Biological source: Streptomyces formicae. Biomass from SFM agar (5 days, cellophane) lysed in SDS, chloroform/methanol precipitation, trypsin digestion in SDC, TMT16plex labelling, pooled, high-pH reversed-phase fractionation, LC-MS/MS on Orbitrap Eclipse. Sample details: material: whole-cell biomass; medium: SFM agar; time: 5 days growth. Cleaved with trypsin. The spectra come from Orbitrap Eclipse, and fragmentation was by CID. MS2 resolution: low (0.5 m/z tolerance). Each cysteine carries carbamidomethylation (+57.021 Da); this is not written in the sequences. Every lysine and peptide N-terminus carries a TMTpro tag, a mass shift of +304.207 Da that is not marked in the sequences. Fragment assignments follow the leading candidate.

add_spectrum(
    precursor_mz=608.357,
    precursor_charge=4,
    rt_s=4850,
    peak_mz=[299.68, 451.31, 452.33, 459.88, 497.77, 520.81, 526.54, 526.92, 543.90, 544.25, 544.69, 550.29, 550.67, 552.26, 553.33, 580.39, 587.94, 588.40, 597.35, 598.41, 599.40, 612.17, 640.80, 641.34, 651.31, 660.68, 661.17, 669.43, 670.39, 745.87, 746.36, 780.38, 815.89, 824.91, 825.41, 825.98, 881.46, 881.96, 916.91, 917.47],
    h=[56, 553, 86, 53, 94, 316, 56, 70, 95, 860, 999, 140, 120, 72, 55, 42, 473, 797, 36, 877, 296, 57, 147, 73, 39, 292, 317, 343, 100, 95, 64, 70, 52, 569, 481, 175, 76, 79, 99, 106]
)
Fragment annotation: 451.31 y(1), 598.41 y(2), 299.68 y(2)++, 669.43 y(3), 745.87 b(8)++, 824.91 b(10)++, 881.46 b(11)++, 917.47 b(12)++, 580.39 y(2)-H2O, 640.80 y(9)++ or b(6)++, 452.33 y(1) isotope, 599.40 y(2) isotope, 670.39 y(3) isotope
Rank 1: KPSDDEPLSALAFK
Estimated confidence: secure
Could also be: none found
Elemental formula: C92[13C]21H183N19[15N]6O32 | Calculated mass: 2429.3988 Da | Explained intensity: 36% | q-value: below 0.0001 | Protein match: Elongation factor G (fusA, A0A291QDD4) | Protein positions: 315-328 | Organism: Streptomyces formicae | Neutral mass: 2429.399 Da